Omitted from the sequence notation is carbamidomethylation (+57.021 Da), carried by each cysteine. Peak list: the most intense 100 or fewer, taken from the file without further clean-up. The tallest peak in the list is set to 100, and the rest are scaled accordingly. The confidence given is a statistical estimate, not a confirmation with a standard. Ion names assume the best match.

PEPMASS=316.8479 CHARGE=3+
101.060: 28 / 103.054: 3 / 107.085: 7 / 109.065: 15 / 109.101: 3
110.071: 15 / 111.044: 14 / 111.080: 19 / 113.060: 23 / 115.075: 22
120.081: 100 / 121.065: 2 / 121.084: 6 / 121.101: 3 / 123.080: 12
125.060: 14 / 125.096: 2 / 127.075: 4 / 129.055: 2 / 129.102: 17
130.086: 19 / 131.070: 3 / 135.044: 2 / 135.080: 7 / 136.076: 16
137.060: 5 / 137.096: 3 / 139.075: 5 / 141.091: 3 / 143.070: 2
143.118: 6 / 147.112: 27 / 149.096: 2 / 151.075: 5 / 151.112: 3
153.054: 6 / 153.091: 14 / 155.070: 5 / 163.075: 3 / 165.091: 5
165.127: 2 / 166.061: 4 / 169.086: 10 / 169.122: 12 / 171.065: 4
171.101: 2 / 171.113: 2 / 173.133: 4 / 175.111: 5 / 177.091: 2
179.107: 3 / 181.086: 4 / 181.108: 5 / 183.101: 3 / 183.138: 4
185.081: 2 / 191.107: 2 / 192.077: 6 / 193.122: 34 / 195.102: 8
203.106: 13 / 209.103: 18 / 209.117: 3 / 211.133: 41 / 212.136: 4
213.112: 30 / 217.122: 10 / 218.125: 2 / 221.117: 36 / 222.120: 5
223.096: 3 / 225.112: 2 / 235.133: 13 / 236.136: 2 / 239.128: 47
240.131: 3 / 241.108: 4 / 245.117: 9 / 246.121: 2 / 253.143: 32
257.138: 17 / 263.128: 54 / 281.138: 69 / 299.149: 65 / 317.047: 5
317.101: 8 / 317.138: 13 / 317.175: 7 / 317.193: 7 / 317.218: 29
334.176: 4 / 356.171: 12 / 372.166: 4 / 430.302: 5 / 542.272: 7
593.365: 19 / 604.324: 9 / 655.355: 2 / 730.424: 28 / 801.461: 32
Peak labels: Imm-H (110.07), Imm-F (120.08), Imm-F M+1 (121.08), y1-H2O (129.10), y1-NH3 (130.09), Imm-Y (136.08), y1 (147.11), internal YLG (334.18), b3 (356.17), internal AHY (372.17), y4 (430.30), y5 (593.37), y6 (730.42), y7 (801.46)
Best hit: FAHYLGIK
Confidence: almost certain, 98%
Not ruled out: none in contention
Error: -1.1 ppm | Share of listed intensity explained: 24% | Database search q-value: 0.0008

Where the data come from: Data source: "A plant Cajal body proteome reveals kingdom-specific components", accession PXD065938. This one is from Nicotiana benthamiana. Sample details: material: leaf nuclear fractions and isolated Cajal bodies; extract: fluorescence-activated sorted nuclei and particles, crosslink reversed; method: label-free, Orbitrap Exploris 480, top20 HCD; pooled peak list. Enzymatic digestion was performed using trypsin. Fragment m/z values are singly charged equivalents where a charge could be assigned, and as recorded otherwise.